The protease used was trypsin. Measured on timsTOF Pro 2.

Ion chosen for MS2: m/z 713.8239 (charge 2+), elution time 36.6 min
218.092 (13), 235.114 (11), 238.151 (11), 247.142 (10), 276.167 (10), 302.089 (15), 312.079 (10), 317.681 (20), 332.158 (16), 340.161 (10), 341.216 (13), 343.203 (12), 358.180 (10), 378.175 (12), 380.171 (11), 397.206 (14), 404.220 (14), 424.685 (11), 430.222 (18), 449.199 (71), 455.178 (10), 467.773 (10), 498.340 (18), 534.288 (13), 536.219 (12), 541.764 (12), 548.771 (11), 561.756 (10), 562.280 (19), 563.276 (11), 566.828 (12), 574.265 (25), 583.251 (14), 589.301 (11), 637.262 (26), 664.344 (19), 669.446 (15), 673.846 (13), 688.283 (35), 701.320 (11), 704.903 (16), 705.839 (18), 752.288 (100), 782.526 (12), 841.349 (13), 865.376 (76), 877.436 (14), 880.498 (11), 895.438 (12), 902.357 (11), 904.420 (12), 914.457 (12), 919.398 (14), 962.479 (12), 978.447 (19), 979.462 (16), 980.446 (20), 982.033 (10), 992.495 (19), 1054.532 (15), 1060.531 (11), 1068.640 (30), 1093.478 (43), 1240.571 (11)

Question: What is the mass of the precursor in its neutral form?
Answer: 1425.633 Da = 2 × (m/z − 1.00728).

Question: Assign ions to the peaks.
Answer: 637.262 y5; 752.288 y6 +D; 865.376 y7 +L; 978.447 y8 +I; 1093.478 y9 +D; 1240.571 y10 +F; 449.199 b4; 562.280 b5 +I; 688.283 y6-CH4SO; 424.685 y7-NH3++; 914.457 y8-CH4SO; 534.288 a5

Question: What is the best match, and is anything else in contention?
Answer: SVFDILDGEEM[Oxidation]R, probability 99%

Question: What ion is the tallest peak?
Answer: At m/z 752.288 the ion is y6, which denotes the last 6 residues (DGEEMR), charge 1+.